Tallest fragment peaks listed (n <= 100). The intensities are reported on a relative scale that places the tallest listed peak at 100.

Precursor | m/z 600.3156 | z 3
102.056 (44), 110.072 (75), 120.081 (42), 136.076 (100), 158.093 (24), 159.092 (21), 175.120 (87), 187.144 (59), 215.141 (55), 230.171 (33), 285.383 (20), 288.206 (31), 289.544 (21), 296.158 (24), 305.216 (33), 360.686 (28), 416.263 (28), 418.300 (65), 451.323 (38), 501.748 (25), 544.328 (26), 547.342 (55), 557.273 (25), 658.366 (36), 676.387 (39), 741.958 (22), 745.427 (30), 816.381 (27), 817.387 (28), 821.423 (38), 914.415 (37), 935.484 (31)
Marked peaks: 175.120 [y1 +R] | 288.206 [y2 +L] | 416.263 [y3 +Q] | 544.328 [y4 +Q] | 658.366 [y5 +N] | 821.423 [y6 +Y] | 935.484 [y7 +N] | 418.300 [b1 +[TMTpro]-L] | 547.342 [b2 +E] | 676.387 [b3 +E] | 158.093 [y1-NH3] | 102.056 [Imm-E] | 136.076 [Imm-Y] | 305.216 [tag ion]
Peptide call: [TMTpro]-LEESTNYNQQLR
Confidence: firm, 99%
Theoretical neutral mass: 1797.9182 Da
Precursor error: +3.8 ppm
Intensity explained: 51%
Bond coverage: 10 of 11
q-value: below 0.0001
Protein's organism: Mus musculus
Residues whose order the peaks leave open: S4-T5

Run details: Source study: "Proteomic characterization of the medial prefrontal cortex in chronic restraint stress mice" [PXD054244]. This sample is of Mus musculus origin. Recorded for this sample: material: medial prefrontal cortex. Digestion protease: trypsin. Spectra from Orbitrap Fusion Lumos.